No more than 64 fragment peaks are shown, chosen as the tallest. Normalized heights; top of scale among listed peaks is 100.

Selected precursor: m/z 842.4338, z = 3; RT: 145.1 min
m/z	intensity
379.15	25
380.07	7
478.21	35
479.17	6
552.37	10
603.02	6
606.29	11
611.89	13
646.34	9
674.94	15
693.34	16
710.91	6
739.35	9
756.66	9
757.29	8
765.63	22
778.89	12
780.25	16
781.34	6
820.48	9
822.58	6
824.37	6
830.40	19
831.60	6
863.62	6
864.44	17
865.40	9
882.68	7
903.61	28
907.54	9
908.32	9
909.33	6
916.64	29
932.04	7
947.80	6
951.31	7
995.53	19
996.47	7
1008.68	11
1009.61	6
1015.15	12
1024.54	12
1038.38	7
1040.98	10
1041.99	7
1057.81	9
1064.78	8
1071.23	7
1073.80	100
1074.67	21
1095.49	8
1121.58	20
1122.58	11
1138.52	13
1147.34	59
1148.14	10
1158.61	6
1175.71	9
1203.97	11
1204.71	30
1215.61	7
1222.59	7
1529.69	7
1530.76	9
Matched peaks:
* 1073.80 = b19++
* 1147.34 = b20++
* 478.21 = y4
* 1204.71 = b10-H2O
* 916.64 = b16++
* 379.15 = y3
* 765.63 = b13++
* 1121.58 = b9
* 995.53 = y9
* 864.44 = b6
* 693.34 = y6
* 780.25 = y7
* 674.94 = b12-H2O++
* 611.89 = b10++
* 1015.15 = b18-H2O++
* 1122.58 = b9 iso1
* 606.29 = y5
* 907.54 = b16-H2O++
* 1175.71 = b21++
* 646.34 = b11-H2O++
* 865.40 = b6 iso1
* 1064.78 = b19-H2O++
* 1529.69 = b13
* 1222.59 = b10
* 996.47 = y9 iso1
* 380.07 = y3 iso1
* 1215.61 = y11
* 1158.61 = y10
* 479.17 = y4 iso1
* 781.34 = y7 iso1
Candidate peptides:
1. [TMT6plex]-LSFTSVGSITSGYSQSSQVFGR selected as M+1: 90%
Formula: C108[13C]4H175N28[15N]O37 | Calculated monoisotopic mass: 2523.2808 Da | Backbone bonds with an ion: 13 of 21 | From protein: Neurofilament light polypeptide (NEFL, P07196) | Precursor neutral mass: 2524.280 Da (M+1 peak) | Order not shown by the fragments: L1-V6, G7-I9, S14-Q15

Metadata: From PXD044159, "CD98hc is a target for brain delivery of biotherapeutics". The sample under study is from Homo sapiens. Proteolysis was carried out with trypsin. Fragment spectra were generated by CID and measured on Orbitrap Fusion. Fragments were measured at unit resolution, so match them within 0.5 m/z.